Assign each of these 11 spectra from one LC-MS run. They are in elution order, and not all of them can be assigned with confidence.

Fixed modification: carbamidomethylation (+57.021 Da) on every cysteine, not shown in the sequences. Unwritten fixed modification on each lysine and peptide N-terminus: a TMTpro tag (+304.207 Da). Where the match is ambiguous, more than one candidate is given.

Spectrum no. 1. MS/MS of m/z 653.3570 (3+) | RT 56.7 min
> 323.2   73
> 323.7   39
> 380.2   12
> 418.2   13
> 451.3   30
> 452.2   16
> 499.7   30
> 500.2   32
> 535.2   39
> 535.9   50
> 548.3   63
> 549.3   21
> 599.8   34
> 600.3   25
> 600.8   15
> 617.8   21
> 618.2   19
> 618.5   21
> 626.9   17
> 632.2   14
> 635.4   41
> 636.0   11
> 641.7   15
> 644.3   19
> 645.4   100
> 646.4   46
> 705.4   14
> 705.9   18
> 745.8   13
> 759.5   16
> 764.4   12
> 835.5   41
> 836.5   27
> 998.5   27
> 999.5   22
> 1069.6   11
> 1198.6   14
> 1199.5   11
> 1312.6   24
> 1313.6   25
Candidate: SDGSIAYAENPPK via the M+1 peak
Probability: 0.99
Elemental formula: C74[13C]14H139N17[15N]4O28
Matched intensity: 60%
From protein: Alpha-1,4-glucan:maltose-1-phosphate maltosyltransferase (glgE, A0A291QGE6)
What each peak is:
> 323.2   73 y3++
> 323.7   39 n/a
> 380.2   12 y4++
> 418.2   13 b6++
> 451.3   30 y1
> 452.2   16 n/a
> 499.7   30 n/a
> 500.2   32 b7++
> 535.2   39 b8++
> 535.9   50 n/a
> 548.3   63 y2
> 549.3   21 y2 isotope
> 599.8   34 b9++
> 600.3   25 n/a
> 600.8   15 n/a
> 617.8   21 n/a
> 618.2   19 n/a
> 618.5   21 n/a
> 626.9   17 n/a
> 632.2   14 n/a
> 635.4   41 n/a
> 636.0   11 n/a
> 641.7   15 n/a
> 644.3   19 n/a
> 645.4   100 y3
> 646.4   46 y3 isotope
> 705.4   14 b11++
> 705.9   18 n/a
> 745.8   13 n/a
> 759.5   16 y4
> 764.4   12 b5
> 835.5   41 b6
> 836.5   27 b6 isotope
> 998.5   27 b7
> 999.5   22 n/a
> 1069.6   11 b8
> 1198.6   14 b9
> 1199.5   11 b9 isotope
> 1312.6   24 b10
> 1313.6   25 n/a

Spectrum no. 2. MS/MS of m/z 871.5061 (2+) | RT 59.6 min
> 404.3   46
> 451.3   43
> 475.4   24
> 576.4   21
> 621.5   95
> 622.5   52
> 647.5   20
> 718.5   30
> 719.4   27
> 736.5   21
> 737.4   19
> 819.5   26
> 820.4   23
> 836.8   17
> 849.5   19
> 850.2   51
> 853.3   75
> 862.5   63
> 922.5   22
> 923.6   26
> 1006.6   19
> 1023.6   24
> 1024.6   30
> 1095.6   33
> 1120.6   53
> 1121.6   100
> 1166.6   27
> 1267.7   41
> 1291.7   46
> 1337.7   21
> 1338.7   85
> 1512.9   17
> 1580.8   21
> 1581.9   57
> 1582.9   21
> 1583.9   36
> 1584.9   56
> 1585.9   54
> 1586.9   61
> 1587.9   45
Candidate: VATAATGEDGLK via the M+1 peak
Probability: 0.99
Elemental formula: C63[13C]14H131N15[15N]4O25
Matched intensity: 30%
What each peak is:
> 404.3   46 b1
> 451.3   43 y1
> 475.4   24 b2
> 576.4   21 b3
> 621.5   95 y3
> 622.5   52 n/a
> 647.5   20 b4
> 718.5   30 b5
> 719.4   27 n/a
> 736.5   21 y4
> 737.4   19 n/a
> 819.5   26 b6
> 820.4   23 n/a
> 836.8   17 n/a
> 849.5   19 n/a
> 850.2   51 n/a
> 853.3   75 n/a
> 862.5   63 n/a
> 922.5   22 y6
> 923.6   26 n/a
> 1006.6   19 y7-NH3
> 1023.6   24 y7
> 1024.6   30 n/a
> 1095.6   33 n/a
> 1120.6   53 b9
> 1121.6   100 n/a
> 1166.6   27 n/a
> 1267.7   41 n/a
> 1291.7   46 n/a
> 1337.7   21 y11
> 1338.7   85 n/a
> 1512.9   17 n/a
> 1580.8   21 n/a
> 1581.9   57 n/a
> 1582.9   21 n/a
> 1583.9   36 n/a
> 1584.9   56 n/a
> 1585.9   54 n/a
> 1586.9   61 n/a
> 1587.9   45 n/a

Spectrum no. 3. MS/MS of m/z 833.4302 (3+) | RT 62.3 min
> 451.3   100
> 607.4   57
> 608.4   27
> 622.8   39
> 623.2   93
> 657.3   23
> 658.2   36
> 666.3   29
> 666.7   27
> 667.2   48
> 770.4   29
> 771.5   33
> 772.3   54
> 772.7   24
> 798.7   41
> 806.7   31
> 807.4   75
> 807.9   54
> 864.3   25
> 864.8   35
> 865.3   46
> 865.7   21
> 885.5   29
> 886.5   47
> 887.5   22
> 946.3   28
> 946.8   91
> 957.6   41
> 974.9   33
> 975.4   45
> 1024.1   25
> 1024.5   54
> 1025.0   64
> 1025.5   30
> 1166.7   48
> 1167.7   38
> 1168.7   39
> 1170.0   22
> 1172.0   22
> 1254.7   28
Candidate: EAEEHASADSPLADYGVK via the M+1 peak
Probability: 0.90
Elemental formula: C96[13C]14H171N23[15N]4O38
Matched intensity: 44%
From protein: Substrate-specific component NikM of nickel ECF transporter (KY5_3364c, A0A291Q9S8)
What each peak is:
> 451.3   100 y1
> 607.4   57 y3
> 608.4   27 y3 isotope
> 622.8   39 n/a
> 623.2   93 b9++
> 657.3   23 b10-H2O++
> 658.2   36 n/a
> 666.3   29 b10++
> 666.7   27 n/a
> 667.2   48 n/a
> 770.4   29 y4
> 771.5   33 b12++
> 772.3   54 n/a
> 772.7   24 n/a
> 798.7   41 n/a
> 806.7   31 n/a
> 807.4   75 b13++
> 807.9   54 n/a
> 864.3   25 n/a
> 864.8   35 b14++
> 865.3   46 n/a
> 865.7   21 n/a
> 885.5   29 y5
> 886.5   47 n/a
> 887.5   22 n/a
> 946.3   28 b15++
> 946.8   91 n/a
> 957.6   41 n/a
> 974.9   33 b16++
> 975.4   45 n/a
> 1024.1   25 n/a
> 1024.5   54 b17++
> 1025.0   64 n/a
> 1025.5   30 n/a
> 1166.7   48 y8
> 1167.7   38 y8 isotope
> 1168.7   39 n/a
> 1170.0   22 n/a
> 1172.0   22 n/a
> 1254.7   28 n/a

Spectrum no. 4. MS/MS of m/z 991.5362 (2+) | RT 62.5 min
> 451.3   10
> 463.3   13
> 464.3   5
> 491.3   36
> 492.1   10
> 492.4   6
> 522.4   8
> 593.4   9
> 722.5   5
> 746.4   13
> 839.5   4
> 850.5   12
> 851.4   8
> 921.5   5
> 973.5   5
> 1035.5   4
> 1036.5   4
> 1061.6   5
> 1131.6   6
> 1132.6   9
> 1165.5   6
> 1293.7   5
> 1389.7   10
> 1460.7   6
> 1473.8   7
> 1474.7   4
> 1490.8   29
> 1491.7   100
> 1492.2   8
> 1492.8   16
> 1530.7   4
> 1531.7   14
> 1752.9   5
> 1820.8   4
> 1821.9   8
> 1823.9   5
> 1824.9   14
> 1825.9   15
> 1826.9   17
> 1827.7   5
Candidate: WPTGAEN[Deamidated]AGAEAAK
Probability: 0.85
Elemental formula: C75[13C]14H138N18[15N]4O28
Matched intensity: 62%
From protein: 4-aminobutyrate aminotransferase (KY5_5831c, A0A291QGL1)
What each peak is:
> 451.3   10 y1
> 463.3   13 a1
> 464.3   5 n/a
> 491.3   36 b1
> 492.1   10 n/a
> 492.4   6 n/a
> 522.4   8 y2
> 593.4   9 y3
> 722.5   5 y4
> 746.4   13 b4
> 839.5   4 n/a
> 850.5   12 y6
> 851.4   8 y6 isotope
> 921.5   5 y7
> 973.5   5 n/a
> 1035.5   4 n/a
> 1036.5   4 y8
> 1061.6   5 b7
> 1131.6   6 n/a
> 1132.6   9 b8
> 1165.5   6 y9
> 1293.7   5 y11
> 1389.7   10 b11
> 1460.7   6 b12
> 1473.8   7 y13-H2O
> 1474.7   4 n/a
> 1490.8   29 n/a
> 1491.7   100 y13
> 1492.2   8 n/a
> 1492.8   16 n/a
> 1530.7   4 n/a
> 1531.7   14 b13
> 1752.9   5 n/a
> 1820.8   4 n/a
> 1821.9   8 n/a
> 1823.9   5 n/a
> 1824.9   14 n/a
> 1825.9   15 n/a
> 1826.9   17 n/a
> 1827.7   5 n/a

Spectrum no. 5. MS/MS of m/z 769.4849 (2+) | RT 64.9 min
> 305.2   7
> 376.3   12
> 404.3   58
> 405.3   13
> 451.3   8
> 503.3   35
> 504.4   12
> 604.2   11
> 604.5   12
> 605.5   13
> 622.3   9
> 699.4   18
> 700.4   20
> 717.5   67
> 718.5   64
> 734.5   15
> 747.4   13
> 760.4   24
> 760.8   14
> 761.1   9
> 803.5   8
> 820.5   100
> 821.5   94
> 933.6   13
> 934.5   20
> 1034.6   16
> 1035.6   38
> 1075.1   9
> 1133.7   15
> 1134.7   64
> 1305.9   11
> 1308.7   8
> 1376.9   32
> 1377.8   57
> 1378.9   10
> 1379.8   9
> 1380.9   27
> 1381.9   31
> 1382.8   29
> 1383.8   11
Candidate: VVTLPTGNK via the M+1 peak
Probability: 0.99
Elemental formula: C57[13C]14H123N13[15N]4O19
Matched intensity: 38%
From protein: Nickel ABC transporter, periplasmic nickel-binding protein nikA2 (KY5_0784c, A0A291Q2H3)
What each peak is:
> 305.2   7 n/a
> 376.3   12 a1
> 404.3   58 b1
> 405.3   13 b1 isotope
> 451.3   8 y1
> 503.3   35 b2
> 504.4   12 b2 isotope
> 604.2   11 n/a
> 604.5   12 b3
> 605.5   13 n/a
> 622.3   9 y3
> 699.4   18 b4-H2O
> 700.4   20 n/a
> 717.5   67 b4
> 718.5   64 n/a
> 734.5   15 n/a
> 747.4   13 n/a
> 760.4   24 n/a
> 760.8   14 n/a
> 761.1   9 n/a
> 803.5   8 y5-NH3
> 820.5   100 y5
> 821.5   94 n/a
> 933.6   13 y6
> 934.5   20 n/a
> 1034.6   16 y7
> 1035.6   38 n/a
> 1075.1   9 n/a
> 1133.7   15 y8
> 1134.7   64 n/a
> 1305.9   11 n/a
> 1308.7   8 n/a
> 1376.9   32 n/a
> 1377.8   57 n/a
> 1378.9   10 n/a
> 1379.8   9 n/a
> 1380.9   27 n/a
> 1381.9   31 n/a
> 1382.8   29 n/a
> 1383.8   11 n/a

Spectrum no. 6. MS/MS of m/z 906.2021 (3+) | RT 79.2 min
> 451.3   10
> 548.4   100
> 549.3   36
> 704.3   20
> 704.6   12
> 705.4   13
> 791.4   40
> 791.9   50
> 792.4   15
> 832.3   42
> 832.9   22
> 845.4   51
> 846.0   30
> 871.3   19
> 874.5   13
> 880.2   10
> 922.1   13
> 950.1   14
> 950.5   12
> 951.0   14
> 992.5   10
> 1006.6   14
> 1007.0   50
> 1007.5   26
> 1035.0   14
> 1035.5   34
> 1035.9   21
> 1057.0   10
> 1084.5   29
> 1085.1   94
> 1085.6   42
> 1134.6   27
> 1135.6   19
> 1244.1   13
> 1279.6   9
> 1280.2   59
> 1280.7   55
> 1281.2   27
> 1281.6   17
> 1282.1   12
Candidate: VVGKPFSEEPYGIGVPK via the M+1 peak
Probability: 0.99
Elemental formula: C109[13C]21H206N22[15N]6O33
Matched intensity: 43%
From protein: Putative glutamate binding protein (KY5_6690, A0A291QJH0)
What each peak is:
> 451.3   10 y1
> 548.4   100 y2
> 549.3   36 y2 isotope
> 704.3   20 y4
> 704.6   12 n/a
> 705.4   13 n/a
> 791.4   40 n/a
> 791.9   50 b9++
> 792.4   15 n/a
> 832.3   42 n/a
> 832.9   22 n/a
> 845.4   51 n/a
> 846.0   30 n/a
> 871.3   19 n/a
> 874.5   13 y6
> 880.2   10 n/a
> 922.1   13 n/a
> 950.1   14 b12++
> 950.5   12 n/a
> 951.0   14 n/a
> 992.5   10 b4
> 1006.6   14 n/a
> 1007.0   50 b13++
> 1007.5   26 n/a
> 1035.0   14 n/a
> 1035.5   34 b14++
> 1035.9   21 n/a
> 1057.0   10 n/a
> 1084.5   29 n/a
> 1085.1   94 b15++
> 1085.6   42 n/a
> 1134.6   27 y8
> 1135.6   19 y8 isotope
> 1244.1   13 n/a
> 1279.6   9 n/a
> 1280.2   59 n/a
> 1280.7   55 n/a
> 1281.2   27 n/a
> 1281.6   17 n/a
> 1282.1   12 n/a

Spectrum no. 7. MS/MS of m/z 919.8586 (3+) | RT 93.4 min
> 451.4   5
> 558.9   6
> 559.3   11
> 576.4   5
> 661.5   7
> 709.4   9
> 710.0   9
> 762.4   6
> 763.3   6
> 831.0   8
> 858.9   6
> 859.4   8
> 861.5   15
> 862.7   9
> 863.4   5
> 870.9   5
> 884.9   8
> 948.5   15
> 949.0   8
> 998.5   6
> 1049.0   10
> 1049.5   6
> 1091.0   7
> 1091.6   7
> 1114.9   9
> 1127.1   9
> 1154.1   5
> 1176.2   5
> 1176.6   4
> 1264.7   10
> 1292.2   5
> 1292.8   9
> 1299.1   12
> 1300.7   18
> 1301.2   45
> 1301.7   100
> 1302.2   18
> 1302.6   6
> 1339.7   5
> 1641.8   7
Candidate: TVAWVAYGADSVDVLSRPLK via the M+2 peak
Probability: 0.85
Elemental formula: C114[13C]14H205N27[15N]4O35
Matched intensity: 16%
From protein: Zinc metalloproteinase / aureolysin (KY5_6977c, A0A291QKM1)
What each peak is:
> 451.4   5 y1
> 558.9   6 y7++
> 559.3   11 n/a
> 576.4   5 b3
> 661.5   7 y3
> 709.4   9 y10++
> 710.0   9 n/a
> 762.4   6 b4
> 763.3   6 n/a
> 831.0   8 y13++
> 858.9   6 n/a
> 859.4   8 n/a
> 861.5   15 b5
> 862.7   9 n/a
> 863.4   5 n/a
> 870.9   5 n/a
> 884.9   8 n/a
> 948.5   15 n/a
> 949.0   8 n/a
> 998.5   6 n/a
> 1049.0   10 n/a
> 1049.5   6 n/a
> 1091.0   7 y17++
> 1091.6   7 n/a
> 1114.9   9 n/a
> 1127.1   9 n/a
> 1154.1   5 n/a
> 1176.2   5 y19++
> 1176.6   4 n/a
> 1264.7   10 n/a
> 1292.2   5 n/a
> 1292.8   9 n/a
> 1299.1   12 n/a
> 1300.7   18 n/a
> 1301.2   45 n/a
> 1301.7   100 n/a
> 1302.2   18 n/a
> 1302.6   6 n/a
> 1339.7   5 n/a
> 1641.8   7 n/a

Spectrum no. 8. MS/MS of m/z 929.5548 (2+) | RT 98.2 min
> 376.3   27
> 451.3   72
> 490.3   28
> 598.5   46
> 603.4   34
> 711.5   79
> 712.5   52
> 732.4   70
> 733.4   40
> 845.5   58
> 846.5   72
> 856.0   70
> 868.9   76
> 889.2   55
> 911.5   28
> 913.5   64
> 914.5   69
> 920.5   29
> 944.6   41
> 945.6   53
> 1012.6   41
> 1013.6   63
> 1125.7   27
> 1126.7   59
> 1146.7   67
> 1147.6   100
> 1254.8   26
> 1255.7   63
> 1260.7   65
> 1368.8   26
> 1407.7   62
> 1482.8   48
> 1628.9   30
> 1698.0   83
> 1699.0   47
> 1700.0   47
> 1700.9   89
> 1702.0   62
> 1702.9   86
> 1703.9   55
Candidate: ANIEIVSDLFK via the M+1 peak
Probability: 0.99
Elemental formula: C73[13C]14H143N15[15N]4O24
Matched intensity: 35%
From protein: Secreted protein (KY5_1000c, A0A291Q3D1)
What each peak is:
> 376.3   27 b1
> 451.3   72 y1
> 490.3   28 b2
> 598.5   46 y2
> 603.4   34 b3
> 711.5   79 y3
> 712.5   52 n/a
> 732.4   70 b4
> 733.4   40 b4 isotope
> 845.5   58 b5
> 846.5   72 n/a
> 856.0   70 n/a
> 868.9   76 n/a
> 889.2   55 n/a
> 911.5   28 n/a
> 913.5   64 y5
> 914.5   69 n/a
> 920.5   29 n/a
> 944.6   41 b6
> 945.6   53 n/a
> 1012.6   41 y6
> 1013.6   63 b7-H2O
> 1125.7   27 y7
> 1126.7   59 n/a
> 1146.7   67 b8
> 1147.6   100 n/a
> 1254.8   26 y8
> 1255.7   63 n/a
> 1260.7   65 n/a
> 1368.8   26 n/a
> 1407.7   62 n/a
> 1482.8   48 n/a
> 1628.9   30 n/a
> 1698.0   83 n/a
> 1699.0   47 n/a
> 1700.0   47 n/a
> 1700.9   89 n/a
> 1702.0   62 n/a
> 1702.9   86 n/a
> 1703.9   55 n/a

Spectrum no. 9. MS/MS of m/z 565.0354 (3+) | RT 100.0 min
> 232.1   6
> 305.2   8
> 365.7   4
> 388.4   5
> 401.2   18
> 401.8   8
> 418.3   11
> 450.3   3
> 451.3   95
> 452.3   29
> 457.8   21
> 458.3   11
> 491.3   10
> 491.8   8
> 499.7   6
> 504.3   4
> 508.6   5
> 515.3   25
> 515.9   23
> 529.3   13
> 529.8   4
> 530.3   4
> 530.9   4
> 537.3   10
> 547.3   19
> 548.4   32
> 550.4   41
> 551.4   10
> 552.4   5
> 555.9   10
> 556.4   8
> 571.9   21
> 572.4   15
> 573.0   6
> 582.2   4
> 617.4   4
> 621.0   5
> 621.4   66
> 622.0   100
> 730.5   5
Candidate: ALGALALDLVK via the M+1 peak
Probability: 0.75
Runners-up: LAAGLVAELVK via the M+1 peak - 0.10
The evidence is split between these peptides.
What each peak is for the first candidate:
> 232.1   6 n/a
> 305.2   8 n/a
> 365.7   4 b5++
> 388.4   5 n/a
> 401.2   18 b6++
> 401.8   8 n/a
> 418.3   11 n/a
> 450.3   3 n/a
> 451.3   95 y1
> 452.3   29 y1 isotope
> 457.8   21 b7++
> 458.3   11 n/a
> 491.3   10 n/a
> 491.8   8 n/a
> 499.7   6 n/a
> 504.3   4 n/a
> 508.6   5 n/a
> 515.3   25 b8++
> 515.9   23 n/a
> 529.3   13 n/a
> 529.8   4 n/a
> 530.3   4 n/a
> 530.9   4 n/a
> 537.3   10 n/a
> 547.3   19 n/a
> 548.4   32 n/a
> 550.4   41 y2
> 551.4   10 y2 isotope
> 552.4   5 n/a
> 555.9   10 n/a
> 556.4   8 n/a
> 571.9   21 b9++
> 572.4   15 n/a
> 573.0   6 n/a
> 582.2   4 n/a
> 617.4   4 b4
> 621.0   5 n/a
> 621.4   66 b10++
> 622.0   100 n/a
> 730.5   5 b5

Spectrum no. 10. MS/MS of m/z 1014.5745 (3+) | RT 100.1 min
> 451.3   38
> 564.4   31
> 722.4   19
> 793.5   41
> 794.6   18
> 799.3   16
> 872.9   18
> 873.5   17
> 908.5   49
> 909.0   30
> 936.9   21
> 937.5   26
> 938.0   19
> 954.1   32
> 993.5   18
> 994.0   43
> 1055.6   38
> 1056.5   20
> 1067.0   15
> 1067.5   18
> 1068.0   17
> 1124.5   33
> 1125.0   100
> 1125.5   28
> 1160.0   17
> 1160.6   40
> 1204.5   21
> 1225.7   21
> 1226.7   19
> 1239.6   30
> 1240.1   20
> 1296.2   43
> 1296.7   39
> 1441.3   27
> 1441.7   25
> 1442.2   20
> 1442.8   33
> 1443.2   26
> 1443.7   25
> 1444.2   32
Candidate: TQRPEVAGLGGLGGFAGLFDASALK via the M+1 peak
Probability: 0.70
Runners-up: TQ[Deamidated]RPEVAGLGGLGGFAGLFDASALK - 0.15
A deamidated peptide is hard to tell from a heavier isotope of the unmodified one.
From protein: Phosphoribosylformylglycinamidine cyclo-ligase (purM, A0A291QBQ2)
What each peak is for the first candidate:
> 451.3   38 y1
> 564.4   31 y2
> 722.4   19 y4
> 793.5   41 y5
> 794.6   18 y5 isotope
> 799.3   16 b14++
> 872.9   18 b15++
> 873.5   17 n/a
> 908.5   49 y6
> 909.0   30 b16++
> 936.9   21 n/a
> 937.5   26 b17++
> 938.0   19 n/a
> 954.1   32 n/a
> 993.5   18 n/a
> 994.0   43 b18++
> 1055.6   38 y7
> 1056.5   20 y7 isotope
> 1067.0   15 n/a
> 1067.5   18 b19++
> 1068.0   17 n/a
> 1124.5   33 n/a
> 1125.0   100 b20++
> 1125.5   28 n/a
> 1160.0   17 n/a
> 1160.6   40 b21++
> 1204.5   21 n/a
> 1225.7   21 y9
> 1226.7   19 y9 isotope
> 1239.6   30 b23++ or b9-NH3
> 1240.1   20 n/a
> 1296.2   43 b24++
> 1296.7   39 y10
> 1441.3   27 n/a
> 1441.7   25 n/a
> 1442.2   20 n/a
> 1442.8   33 n/a
> 1443.2   26 n/a
> 1443.7   25 n/a
> 1444.2   32 n/a

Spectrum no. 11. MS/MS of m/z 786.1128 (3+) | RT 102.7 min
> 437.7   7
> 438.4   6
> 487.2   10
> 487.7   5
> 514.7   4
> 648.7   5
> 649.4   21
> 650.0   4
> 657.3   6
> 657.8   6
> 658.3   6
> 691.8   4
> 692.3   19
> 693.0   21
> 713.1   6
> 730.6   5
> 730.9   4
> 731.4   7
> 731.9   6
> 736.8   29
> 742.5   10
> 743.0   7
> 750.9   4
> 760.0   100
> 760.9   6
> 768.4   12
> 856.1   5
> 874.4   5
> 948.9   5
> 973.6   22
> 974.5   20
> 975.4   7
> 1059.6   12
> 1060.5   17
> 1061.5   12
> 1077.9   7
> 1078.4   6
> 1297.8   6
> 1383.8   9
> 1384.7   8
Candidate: LAQEAGVPLIPMALWGTQR via the M+1 peak
Probability: 0.60
What each peak is:
> 437.7   7 n/a
> 438.4   6 n/a
> 487.2   10 b7++
> 487.7   5 n/a
> 514.7   4 n/a
> 648.7   5 n/a
> 649.4   21 b10++
> 650.0   4 n/a
> 657.3   6 n/a
> 657.8   6 n/a
> 658.3   6 n/a
> 691.8   4 n/a
> 692.3   19 y12++
> 693.0   21 n/a
> 713.1   6 n/a
> 730.6   5 n/a
> 730.9   4 n/a
> 731.4   7 n/a
> 731.9   6 n/a
> 736.8   29 n/a
> 742.5   10 y6-H2O
> 743.0   7 n/a
> 750.9   4 n/a
> 760.0   100 y6
> 760.9   6 y6 isotope
> 768.4   12 n/a
> 856.1   5 n/a
> 874.4   5 b6
> 948.9   5 n/a
> 973.6   22 b7
> 974.5   20 n/a
> 975.4   7 n/a
> 1059.6   12 y9
> 1060.5   17 n/a
> 1061.5   12 n/a
> 1077.9   7 n/a
> 1078.4   6 n/a
> 1297.8   6 n/a
> 1383.8   9 n/a
> 1384.7   8 n/a

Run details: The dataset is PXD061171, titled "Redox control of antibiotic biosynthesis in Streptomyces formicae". The sample is from Streptomyces formicae. Sample conditions: material: whole-cell biomass; medium: SFM agar; time: 5 days growth. Enzyme: trypsin. Fragmentation by CID; spectra measured on Orbitrap Eclipse. Low-resolution MS/MS; allow 0.5 m/z on fragment masses.